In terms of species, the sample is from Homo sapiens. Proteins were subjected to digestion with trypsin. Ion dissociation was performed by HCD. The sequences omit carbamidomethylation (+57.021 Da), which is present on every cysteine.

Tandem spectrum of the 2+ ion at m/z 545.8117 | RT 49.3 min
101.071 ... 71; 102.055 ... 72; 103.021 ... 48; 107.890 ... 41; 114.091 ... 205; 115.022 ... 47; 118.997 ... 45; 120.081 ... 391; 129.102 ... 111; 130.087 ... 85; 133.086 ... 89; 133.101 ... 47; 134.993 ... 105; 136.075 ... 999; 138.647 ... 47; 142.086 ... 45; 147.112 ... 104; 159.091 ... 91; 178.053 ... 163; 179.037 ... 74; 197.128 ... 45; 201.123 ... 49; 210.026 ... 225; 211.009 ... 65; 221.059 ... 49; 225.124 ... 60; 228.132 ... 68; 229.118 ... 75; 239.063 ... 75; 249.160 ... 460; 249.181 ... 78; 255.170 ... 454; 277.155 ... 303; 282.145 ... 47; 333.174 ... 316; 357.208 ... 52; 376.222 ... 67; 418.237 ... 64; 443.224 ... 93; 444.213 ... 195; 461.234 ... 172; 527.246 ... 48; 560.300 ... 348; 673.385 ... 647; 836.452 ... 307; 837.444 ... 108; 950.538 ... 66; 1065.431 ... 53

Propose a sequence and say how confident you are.
(+42.01)-VLYLVQGEK (99%)

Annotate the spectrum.
* 101.071 = imm(Q)
* 102.055 = imm(E)
* 114.091 = a1
* 129.102 = y1-H2O
* 130.087 = y1-NH3
* 136.075 = imm(Y)
* 142.086 = b1
* 147.112 = y1
* 228.132 = VQ internal
* 249.160 = LY-CO internal
* 255.170 = b2
* 277.155 = LY internal
* 333.174 = y3
* 376.222 = YLV internal
* 418.237 = b3
* 443.224 = y4-H2O
* 444.213 = y4-NH3
* 461.234 = y4
* 560.300 = y5
* 673.385 = y6
* 836.452 = y7

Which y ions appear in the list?
y1, y3, y4, y5, y6 and y7.

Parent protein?
Dynactin subunit 4 (DCTN4, Q9UJW0), residues 10 to 18.